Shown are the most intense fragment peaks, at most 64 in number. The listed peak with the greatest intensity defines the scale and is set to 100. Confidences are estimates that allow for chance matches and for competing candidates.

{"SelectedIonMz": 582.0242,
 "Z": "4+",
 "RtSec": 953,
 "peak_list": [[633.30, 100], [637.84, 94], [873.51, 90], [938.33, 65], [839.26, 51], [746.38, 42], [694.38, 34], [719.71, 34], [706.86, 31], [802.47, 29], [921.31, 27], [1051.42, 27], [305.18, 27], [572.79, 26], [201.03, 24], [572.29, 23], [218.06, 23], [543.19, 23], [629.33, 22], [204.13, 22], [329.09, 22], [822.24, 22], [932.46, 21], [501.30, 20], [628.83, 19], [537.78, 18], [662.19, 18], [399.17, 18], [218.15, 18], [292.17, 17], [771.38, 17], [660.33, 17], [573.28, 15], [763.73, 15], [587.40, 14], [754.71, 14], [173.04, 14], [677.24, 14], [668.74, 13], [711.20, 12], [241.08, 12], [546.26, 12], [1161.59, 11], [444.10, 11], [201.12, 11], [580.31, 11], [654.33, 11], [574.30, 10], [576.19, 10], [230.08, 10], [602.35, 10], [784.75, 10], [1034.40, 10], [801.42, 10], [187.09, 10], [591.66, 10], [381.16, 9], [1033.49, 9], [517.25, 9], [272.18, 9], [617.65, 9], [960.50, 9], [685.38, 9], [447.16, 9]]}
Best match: C(pyrocam)GQEEHDVLLSNEEDRKVGK
Confidence: moderate
Observed mass: 2324.068 Da
Identified fragments:
173.04: a2
201.03: b2
201.12: internal LS
204.13: y2
329.09: b3
537.78: y9(2+)
572.29: y10-18(2+)
572.79: y10-17(2+)
580.31: y15(3+)
587.40: y5
628.83: y11-18(2+)
629.33: y11-17(2+)
637.84: y11(2+)
685.38: y12-18(2+)
694.38: y12(2+)
801.42: y14(2+)
822.24: b7-17
839.26: b7
921.31: b8-17
938.33: b8
960.50: y8
1034.40: b9-17
1051.42: b9
1161.59: y10

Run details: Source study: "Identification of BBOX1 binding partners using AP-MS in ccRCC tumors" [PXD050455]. Origin (species): Homo sapiens. Tumor lysates were ultracentrifuged and about 60 mg protein was immunoprecipitated with HA-agarose. Eluates in 8M urea were TCA-precipitated, reduced, alkylated, trypsin-digested and C18-desalted. Technical duplicates were run on Easy nLC 1200 with Q Exactive HF. Sample details: material: cell-derived xenograft tumor; extract: HA-agarose immunoprecipitate, tryptic digest. Protein digestion was performed with trypsin. Instrument used: Q Exactive HF. Fragmentation used: HCD.